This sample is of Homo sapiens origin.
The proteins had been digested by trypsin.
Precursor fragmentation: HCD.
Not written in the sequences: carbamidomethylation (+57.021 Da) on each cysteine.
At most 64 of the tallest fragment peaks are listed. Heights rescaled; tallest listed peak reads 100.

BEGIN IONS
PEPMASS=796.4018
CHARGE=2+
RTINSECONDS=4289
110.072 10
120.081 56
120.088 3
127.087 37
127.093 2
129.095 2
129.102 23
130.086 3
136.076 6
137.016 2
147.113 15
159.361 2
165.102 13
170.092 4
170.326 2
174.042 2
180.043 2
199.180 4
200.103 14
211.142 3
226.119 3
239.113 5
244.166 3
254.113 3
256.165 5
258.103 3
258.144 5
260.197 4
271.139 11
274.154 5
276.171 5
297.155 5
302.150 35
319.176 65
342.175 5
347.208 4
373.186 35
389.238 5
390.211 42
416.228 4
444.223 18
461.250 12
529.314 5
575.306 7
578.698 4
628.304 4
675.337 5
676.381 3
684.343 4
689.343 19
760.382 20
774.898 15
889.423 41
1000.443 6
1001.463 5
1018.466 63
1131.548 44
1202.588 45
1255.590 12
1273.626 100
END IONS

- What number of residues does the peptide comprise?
  Peptide length = 14 residues.

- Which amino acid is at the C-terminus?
  Lysine [K].

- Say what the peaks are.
  m/z 120.081: imm F
m/z 129.102: y1-H2O
m/z 130.086: y1-NH3
m/z 147.113: y1
m/z 256.165: internal-AAL
m/z 258.144: y2-H2O
m/z 302.150: b2-NH3
m/z 319.176: b2
m/z 373.186: b3-NH3
m/z 389.238: y3
m/z 390.211: b3
m/z 444.223: b4-NH3
m/z 461.250: b4
m/z 575.306: y5
m/z 628.304: y12-H2O^2+
m/z 689.343: y6
m/z 760.382: y7
m/z 889.423: y8
m/z 1018.466: y9
m/z 1131.548: y10
m/z 1202.588: y11
m/z 1273.626: y12

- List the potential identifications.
  [Carbamyl]-FKAALEEANGEIEK 95%

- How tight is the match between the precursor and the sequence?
  Theoretical m/z 796.4018; mass error +0.1 ppm.

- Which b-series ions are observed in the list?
  b2, b3 and b4.

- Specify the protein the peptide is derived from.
  Mixed lineage kinase domain-like protein (MLKL, Q8NB16), residues 65 to 78.

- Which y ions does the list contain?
  y1, y3, y5, y6, y7, y8, y9, y10, y11 and y12.